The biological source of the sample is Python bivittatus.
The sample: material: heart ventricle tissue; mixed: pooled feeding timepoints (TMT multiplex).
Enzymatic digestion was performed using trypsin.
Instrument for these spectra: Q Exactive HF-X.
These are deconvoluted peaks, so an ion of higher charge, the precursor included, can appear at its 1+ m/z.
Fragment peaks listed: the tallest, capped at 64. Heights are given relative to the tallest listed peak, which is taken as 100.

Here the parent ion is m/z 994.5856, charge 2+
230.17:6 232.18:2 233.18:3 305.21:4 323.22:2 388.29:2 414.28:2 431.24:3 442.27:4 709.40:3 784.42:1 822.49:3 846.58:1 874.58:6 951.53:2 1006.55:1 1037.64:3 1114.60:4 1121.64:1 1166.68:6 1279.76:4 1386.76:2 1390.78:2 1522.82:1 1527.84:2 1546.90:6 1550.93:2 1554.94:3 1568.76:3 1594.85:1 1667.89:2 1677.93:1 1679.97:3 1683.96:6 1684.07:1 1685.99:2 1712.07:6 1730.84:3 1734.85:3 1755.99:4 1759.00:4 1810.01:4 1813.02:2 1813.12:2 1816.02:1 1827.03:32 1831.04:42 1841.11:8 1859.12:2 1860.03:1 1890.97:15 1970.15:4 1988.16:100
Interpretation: [+304.2071]-HK[+304.2071]YELK[+304.2071]EE
Match confidence: 0.99
Mods: a TMTpro tag on the N-terminus, a TMTpro tag on K2 and a TMTpro tag on K6
Chemical formula: C72[13C]21H149N15[15N]6O25
Theoretical neutral mass: 1987.1560 Da
Error: +0.3 ppm
Matched intensity: 50%
Bond coverage: 7 of 7
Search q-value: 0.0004
Protein match: Complex III subunit 9 (LOC103059758, A0A9F2WAN4)
Order not fixed by the main ion series: none
Assigned peaks:
230.17 6 unknown
232.18 2 unknown
233.18 3 unknown
305.21 4 cleaved tag
323.22 2 unknown
388.29 2 unknown
414.28 2 a1
431.24 3 unknown
442.27 4 b1
709.40 3 y3
784.42 1 unknown
822.49 3 y4
846.58 1 a2
874.58 6 b2
951.53 2 y5
1006.55 1 unknown
1037.64 3 b3
1114.60 4 y6
1121.64 1 unknown
1166.68 6 b4
1279.76 4 b5
1386.76 2 unknown
1390.78 2 unknown
1522.82 1 unknown
1527.84 2 unknown
1546.90 6 y7
1550.93 2 unknown
1554.94 3 unknown
1568.76 3 unknown
1594.85 1 unknown
1667.89 2 unknown
1677.93 1 unknown
1679.97 3 unknown
1683.96 6 unknown
1684.07 1 a6
1685.99 2 unknown
1712.07 6 b6
1730.84 3 unknown
1734.85 3 unknown
1755.99 4 unknown
1759.00 4 unknown
1810.01 4 unknown
1813.02 2 unknown
1813.12 2 a7
1816.02 1 unknown
1827.03 32 unknown
1831.04 42 unknown
1841.11 8 b7
1859.12 2 unknown
1860.03 1 unknown
1890.97 15 unknown
1970.15 4 unknown
1988.16 100 prec